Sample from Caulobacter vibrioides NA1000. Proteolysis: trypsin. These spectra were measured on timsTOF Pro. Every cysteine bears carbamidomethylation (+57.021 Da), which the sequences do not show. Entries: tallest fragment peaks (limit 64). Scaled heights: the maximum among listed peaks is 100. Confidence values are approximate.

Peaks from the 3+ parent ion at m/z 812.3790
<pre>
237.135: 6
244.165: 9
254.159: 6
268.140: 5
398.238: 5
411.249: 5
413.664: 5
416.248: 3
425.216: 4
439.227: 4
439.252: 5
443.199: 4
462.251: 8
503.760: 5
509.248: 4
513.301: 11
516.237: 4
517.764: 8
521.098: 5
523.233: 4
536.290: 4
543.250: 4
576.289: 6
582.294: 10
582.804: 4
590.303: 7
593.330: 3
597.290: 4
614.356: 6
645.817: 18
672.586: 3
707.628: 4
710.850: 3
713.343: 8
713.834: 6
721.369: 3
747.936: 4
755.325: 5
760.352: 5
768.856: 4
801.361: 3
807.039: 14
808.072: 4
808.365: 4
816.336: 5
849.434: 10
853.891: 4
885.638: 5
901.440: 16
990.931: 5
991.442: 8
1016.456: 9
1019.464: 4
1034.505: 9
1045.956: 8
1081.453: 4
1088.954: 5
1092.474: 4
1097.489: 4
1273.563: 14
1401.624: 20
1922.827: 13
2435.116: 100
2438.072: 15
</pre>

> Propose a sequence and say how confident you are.
RPGQPGQQGQQQEDDGDTPATPK (near certain)

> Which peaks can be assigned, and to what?
237.135 [b2-NH3], 244.165 [y2], 254.159 [b2], 398.238 [y4-H2O], 416.248 [y4], 425.216 [b8++], 509.248 [b10-NH3++], 513.301 [y5], 517.764 [b10++], 536.290 [b5], 576.289 [b6-NH3], 614.356 [y6], 645.817 [b12++], 721.369 [b7], 849.434 [b8], 853.891 [b16++], 901.440 [y9], 1016.456 [y10], 1034.505 [b10], 1045.956 [b20++], 1273.563 [y12], 1401.624 [y13], 1922.827 [b18], 2435.116 [p]

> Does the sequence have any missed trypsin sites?
Missed sites: 0.

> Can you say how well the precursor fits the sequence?
The m/z calculates to 812.3776, so the error is +1.7 ppm.